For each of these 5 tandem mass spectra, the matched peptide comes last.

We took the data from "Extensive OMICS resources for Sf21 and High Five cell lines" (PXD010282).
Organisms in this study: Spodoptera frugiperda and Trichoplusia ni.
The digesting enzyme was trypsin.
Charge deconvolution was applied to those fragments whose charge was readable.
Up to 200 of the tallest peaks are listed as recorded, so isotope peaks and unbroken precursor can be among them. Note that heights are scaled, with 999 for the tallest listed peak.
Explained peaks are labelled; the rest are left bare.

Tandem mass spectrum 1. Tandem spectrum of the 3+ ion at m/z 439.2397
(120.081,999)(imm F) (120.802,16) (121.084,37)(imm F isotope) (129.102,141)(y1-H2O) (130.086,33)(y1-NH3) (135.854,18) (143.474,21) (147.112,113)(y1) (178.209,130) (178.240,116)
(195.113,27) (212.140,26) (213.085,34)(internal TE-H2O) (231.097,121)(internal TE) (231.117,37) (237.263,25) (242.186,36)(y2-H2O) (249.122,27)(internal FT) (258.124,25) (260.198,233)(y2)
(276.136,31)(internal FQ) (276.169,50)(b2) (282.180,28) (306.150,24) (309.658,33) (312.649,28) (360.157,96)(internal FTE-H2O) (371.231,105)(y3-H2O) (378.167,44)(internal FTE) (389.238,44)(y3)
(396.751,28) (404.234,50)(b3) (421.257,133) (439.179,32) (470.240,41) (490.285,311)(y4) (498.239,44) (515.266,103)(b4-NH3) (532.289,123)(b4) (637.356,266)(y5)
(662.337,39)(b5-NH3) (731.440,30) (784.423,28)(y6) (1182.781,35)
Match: KFQQFFTELK
Probability correct: 99%
Mods: none | Theoretical neutral mass: 1314.6972 Da | From protein: Nucleolar protein 6 (LOC113493779, A0A7E5VH03) | Organism: Trichoplusia ni

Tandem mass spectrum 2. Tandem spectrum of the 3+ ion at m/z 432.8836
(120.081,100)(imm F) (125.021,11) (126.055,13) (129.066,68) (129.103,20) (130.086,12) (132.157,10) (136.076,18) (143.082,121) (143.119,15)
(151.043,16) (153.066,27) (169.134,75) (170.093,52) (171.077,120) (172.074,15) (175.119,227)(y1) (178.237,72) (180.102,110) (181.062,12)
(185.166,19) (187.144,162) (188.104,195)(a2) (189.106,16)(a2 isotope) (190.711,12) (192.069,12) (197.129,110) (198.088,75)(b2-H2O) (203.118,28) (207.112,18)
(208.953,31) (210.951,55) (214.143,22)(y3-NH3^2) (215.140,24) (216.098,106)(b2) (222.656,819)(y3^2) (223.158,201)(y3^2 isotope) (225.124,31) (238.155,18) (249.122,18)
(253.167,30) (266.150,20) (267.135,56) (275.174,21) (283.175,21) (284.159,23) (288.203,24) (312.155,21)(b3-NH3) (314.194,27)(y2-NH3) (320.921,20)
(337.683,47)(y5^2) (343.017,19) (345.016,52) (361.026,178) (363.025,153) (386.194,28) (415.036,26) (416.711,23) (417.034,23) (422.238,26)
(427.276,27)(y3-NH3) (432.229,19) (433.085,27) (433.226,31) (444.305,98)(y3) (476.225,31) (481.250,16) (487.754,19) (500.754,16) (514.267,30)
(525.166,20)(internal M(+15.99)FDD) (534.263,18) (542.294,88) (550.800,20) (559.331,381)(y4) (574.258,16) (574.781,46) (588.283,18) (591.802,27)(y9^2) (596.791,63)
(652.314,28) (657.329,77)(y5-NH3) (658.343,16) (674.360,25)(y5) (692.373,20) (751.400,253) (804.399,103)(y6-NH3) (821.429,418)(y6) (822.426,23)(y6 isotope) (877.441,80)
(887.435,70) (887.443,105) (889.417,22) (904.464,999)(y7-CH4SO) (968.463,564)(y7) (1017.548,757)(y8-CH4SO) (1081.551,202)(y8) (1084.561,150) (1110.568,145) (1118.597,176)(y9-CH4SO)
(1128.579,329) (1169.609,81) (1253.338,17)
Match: NTIM(+15.99)FDDIRR
Probability correct: 99%
Mods: oxidation on M4 | Theoretical neutral mass: 1295.6292 Da

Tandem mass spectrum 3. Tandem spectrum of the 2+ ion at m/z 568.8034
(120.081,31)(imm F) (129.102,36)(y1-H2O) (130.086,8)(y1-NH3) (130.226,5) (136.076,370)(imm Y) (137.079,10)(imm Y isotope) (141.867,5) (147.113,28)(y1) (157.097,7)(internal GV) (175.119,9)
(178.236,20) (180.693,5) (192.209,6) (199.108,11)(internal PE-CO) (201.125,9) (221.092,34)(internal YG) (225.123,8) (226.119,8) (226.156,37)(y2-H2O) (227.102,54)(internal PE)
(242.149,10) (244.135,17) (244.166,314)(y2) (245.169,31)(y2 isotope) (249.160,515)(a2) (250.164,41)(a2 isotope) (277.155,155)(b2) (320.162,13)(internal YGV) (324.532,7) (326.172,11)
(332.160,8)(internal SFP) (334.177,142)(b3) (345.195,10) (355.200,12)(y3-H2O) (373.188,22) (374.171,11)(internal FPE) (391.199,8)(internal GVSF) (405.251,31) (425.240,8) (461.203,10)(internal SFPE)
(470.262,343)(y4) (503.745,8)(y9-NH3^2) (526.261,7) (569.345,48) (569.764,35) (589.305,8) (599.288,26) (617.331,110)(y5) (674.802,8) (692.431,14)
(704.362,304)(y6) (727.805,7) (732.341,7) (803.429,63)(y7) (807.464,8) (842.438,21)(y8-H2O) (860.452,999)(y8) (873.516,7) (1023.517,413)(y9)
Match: IYGVSFPEPK
Probability correct: 99%
Mods: none | Theoretical neutral mass: 1135.5914 Da | From protein: threonine--tRNA ligase (LOC113502506, A0A7E5WGS5) | Organism: Trichoplusia ni

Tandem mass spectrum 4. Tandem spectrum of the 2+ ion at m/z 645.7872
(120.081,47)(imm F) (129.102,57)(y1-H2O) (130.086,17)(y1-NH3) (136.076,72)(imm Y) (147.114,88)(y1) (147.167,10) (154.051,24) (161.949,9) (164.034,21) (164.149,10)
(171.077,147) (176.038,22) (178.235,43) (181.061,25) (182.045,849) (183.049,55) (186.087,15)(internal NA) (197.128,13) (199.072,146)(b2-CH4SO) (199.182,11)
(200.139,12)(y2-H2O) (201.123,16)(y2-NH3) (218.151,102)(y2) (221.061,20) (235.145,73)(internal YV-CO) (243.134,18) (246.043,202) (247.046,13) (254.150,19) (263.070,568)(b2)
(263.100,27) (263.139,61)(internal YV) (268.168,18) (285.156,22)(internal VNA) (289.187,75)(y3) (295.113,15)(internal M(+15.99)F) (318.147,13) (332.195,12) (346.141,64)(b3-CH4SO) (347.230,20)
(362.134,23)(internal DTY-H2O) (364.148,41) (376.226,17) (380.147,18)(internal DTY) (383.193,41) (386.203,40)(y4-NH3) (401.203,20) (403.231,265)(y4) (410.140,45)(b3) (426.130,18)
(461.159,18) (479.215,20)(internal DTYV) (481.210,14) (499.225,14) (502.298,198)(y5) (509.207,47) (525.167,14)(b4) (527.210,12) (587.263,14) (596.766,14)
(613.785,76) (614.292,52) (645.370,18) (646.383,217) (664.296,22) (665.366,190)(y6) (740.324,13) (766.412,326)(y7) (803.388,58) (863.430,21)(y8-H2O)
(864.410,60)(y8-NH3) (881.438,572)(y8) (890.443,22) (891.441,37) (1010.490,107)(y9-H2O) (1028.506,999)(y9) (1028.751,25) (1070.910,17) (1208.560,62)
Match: DM(+15.99)FDTYVNAAK
Probability correct: 99%
Mods: oxidation on M2 | Theoretical neutral mass: 1289.5598 Da | From protein: Luciferin 4-monooxygenase-like (LOC113493425, A0A7E5VFZ4) | Organism: Trichoplusia ni

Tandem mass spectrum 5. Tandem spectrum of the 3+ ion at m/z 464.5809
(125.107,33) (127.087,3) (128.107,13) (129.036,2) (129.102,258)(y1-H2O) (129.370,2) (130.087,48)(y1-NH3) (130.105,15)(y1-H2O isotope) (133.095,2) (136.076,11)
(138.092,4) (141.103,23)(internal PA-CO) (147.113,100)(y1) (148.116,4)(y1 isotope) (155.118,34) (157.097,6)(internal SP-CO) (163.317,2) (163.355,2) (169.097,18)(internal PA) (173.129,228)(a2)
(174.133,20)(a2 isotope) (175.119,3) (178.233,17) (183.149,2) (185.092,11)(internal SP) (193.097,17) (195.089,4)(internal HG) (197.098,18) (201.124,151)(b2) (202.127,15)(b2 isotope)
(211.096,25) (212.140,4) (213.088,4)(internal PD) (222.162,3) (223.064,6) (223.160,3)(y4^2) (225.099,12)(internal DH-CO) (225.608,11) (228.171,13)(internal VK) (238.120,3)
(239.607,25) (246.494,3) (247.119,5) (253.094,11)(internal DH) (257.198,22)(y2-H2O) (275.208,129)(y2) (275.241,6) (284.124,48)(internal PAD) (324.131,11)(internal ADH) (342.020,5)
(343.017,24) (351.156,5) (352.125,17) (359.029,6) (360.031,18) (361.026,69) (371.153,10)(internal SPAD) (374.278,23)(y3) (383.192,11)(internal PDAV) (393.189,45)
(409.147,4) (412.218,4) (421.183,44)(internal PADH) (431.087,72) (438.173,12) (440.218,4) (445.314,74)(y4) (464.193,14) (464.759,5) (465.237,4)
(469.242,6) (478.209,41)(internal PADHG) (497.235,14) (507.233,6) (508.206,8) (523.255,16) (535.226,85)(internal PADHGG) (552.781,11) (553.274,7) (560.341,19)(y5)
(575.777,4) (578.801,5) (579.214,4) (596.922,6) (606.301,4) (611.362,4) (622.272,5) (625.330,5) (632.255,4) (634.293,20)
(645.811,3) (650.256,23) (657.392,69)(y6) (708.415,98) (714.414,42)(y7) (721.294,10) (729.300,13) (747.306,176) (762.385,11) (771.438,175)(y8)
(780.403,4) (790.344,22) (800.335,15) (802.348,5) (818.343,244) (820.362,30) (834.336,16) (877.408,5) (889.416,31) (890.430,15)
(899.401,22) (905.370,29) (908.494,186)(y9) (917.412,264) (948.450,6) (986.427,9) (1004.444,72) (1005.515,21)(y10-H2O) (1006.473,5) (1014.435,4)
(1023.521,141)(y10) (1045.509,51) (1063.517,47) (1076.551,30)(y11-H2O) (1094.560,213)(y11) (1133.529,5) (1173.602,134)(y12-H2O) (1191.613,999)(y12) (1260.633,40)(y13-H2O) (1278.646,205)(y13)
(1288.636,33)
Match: LSPADHGGPDAVKK
Probability correct: 99%
Mods: none | Theoretical neutral mass: 1390.7205 Da | From protein: Uncharacterized protein LOC113495977 (LOC113495977, A0A7E5VRM7) | Organism: Trichoplusia ni